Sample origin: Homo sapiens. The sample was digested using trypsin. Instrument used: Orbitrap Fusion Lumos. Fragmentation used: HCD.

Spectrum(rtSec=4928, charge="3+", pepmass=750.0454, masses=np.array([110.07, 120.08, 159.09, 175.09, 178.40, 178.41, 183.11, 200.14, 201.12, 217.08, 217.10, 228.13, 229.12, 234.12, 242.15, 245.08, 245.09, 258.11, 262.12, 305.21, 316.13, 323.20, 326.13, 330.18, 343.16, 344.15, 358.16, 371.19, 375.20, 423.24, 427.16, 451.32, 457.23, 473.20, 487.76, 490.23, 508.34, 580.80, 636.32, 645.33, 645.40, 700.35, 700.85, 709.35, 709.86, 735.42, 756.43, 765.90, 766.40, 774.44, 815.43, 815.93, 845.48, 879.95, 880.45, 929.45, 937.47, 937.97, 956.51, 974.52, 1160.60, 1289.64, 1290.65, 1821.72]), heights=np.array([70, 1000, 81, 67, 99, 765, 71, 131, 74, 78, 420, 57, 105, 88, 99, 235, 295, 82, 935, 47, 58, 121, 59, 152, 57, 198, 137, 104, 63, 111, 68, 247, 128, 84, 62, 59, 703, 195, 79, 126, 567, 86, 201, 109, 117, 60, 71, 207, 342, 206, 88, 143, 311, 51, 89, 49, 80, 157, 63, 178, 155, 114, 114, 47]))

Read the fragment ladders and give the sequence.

The precursor sits at m/z 750.0454 with charge 3+, so the neutral mass is 2247.114 Da.

From a start of water plus a proton (19.018), the y ions read from the C-terminal end:
y1 451.32: +432.30 = K(+304.21)
y2 508.34: +57.02 = G
y3 645.40: +137.06 = H
y4 774.44: +129.04 = E
y5 845.48: +71.04 = A
y6 974.52: +129.04 = E
y7 1160.60: +186.08 = W
y8 1289.64: +129.04 = E
Whole peptide (MH+) minus the last y ion: 958.48 = an unresolved gap

b series (read from the N-terminus; start 1.007, a proton):
b2 262.12: +261.11 = a gap that may be F + N (this step gives no order)
b3 375.20: +113.08 = L/I
b4 490.23: +115.03 = D

Between the cleavages of b 490.23 and y 1289.64, by the precursor mass: 469.26 = an unresolved gap

That gives {261.11}LD{469.26}EWEAEHGK(+304.21); these steps do not settle the rest. Each L may be isoleucine.

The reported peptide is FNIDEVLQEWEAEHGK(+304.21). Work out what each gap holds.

261.11: FN, 261.111 by calculation
469.26: EVLQ, 469.254 by calculation
Calculated mass 2247.113 Da; observed 2247.114 Da.

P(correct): 99%
Ion assignments:
451.32 → y(1)
508.34 → y(2)
645.40 → y(3)
323.20 → y(3)^2+
774.44 → y(4)
845.48 → y(5)
423.24 → y(5)^2+
974.52 → y(6)
487.76 → y(6)^2+
1160.60 → y(7)
580.80 → y(7)^2+
1289.64 → y(8)
645.33 → y(8)^2+
709.35 → y(9)^2+
765.90 → y(10)^2+
815.43 → y(11)^2+
879.95 → y(12)^2+
937.47 → y(13)^2+
262.12 → b(2)
375.20 → b(3)
490.23 → b(4)
756.43 → y(4)-H2O
956.51 → y(6)-H2O
636.32 → y(8)-H2O^2+
700.35 → y(9)-H2O^2+
700.85 → y(9)-NH3^2+
245.09 → b(2)-NH3
473.20 → b(4)-NH3
234.12 → a(2)
200.14 → int. NI-CO
201.12 → int. ID-CO
217.08 → int. DE-CO
228.13 → int. NI
229.12 → int. ID
242.15 → int. LQ
245.08 → int. DE
258.11 → int. QE
316.13 → int. EW
326.13 → int. DEV-H2O
343.16 → int. NID
344.15 → int. DEV
358.16 → int. IDE
371.19 → int. LQE
457.23 → int. IDEV
110.07 → Imm-H
120.08 → Imm-F
159.09 → Imm-W
305.21 → tag ion
709.86 → y(9)^2+ isotope
766.40 → y(10)^2+ isotope
815.93 → y(11)^2+ isotope
880.45 → y(12)^2+ isotope
937.97 → y(13)^2+ isotope
1290.65 → y(8) isotope